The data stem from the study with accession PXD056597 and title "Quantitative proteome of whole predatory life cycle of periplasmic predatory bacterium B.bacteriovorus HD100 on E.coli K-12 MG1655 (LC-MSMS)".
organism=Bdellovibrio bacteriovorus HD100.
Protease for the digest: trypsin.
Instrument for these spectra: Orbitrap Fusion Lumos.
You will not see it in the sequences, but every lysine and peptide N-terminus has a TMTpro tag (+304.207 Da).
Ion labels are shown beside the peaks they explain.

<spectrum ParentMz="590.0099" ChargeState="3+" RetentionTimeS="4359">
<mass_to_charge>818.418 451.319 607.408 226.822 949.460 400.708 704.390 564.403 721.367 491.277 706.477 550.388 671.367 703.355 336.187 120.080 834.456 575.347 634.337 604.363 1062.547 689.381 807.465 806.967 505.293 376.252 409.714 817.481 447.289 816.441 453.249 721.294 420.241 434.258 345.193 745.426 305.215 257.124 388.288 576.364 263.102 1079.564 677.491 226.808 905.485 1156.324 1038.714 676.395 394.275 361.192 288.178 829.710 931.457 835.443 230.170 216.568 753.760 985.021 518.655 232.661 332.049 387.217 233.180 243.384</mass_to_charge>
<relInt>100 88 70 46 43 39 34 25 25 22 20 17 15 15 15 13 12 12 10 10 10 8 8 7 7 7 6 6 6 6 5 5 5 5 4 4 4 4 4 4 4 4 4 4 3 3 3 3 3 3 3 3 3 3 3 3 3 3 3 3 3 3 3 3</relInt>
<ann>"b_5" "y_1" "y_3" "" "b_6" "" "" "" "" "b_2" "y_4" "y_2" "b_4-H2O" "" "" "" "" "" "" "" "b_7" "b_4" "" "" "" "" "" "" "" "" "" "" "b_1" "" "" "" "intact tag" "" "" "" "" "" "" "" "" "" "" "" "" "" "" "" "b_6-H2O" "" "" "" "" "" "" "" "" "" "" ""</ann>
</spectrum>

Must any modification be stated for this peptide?
Nope.

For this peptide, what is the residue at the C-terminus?
Lysine [K].

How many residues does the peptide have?
A total of 11 residues.

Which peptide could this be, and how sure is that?
DAPTEMLVGVK
Certainty: very strong, 99%

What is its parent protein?
histidine kinase (Bd3648, Q6MHA4), residues 290 to 300.

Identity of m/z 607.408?
m/z 607.408 corresponds to y_3, i.e. the last 3 residues (GVK), charge 1+.

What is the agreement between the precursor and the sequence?
The deviation from the calculated m/z of 590.0105 is -1.1 ppm.

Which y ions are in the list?
y1, y2, y3 and y4.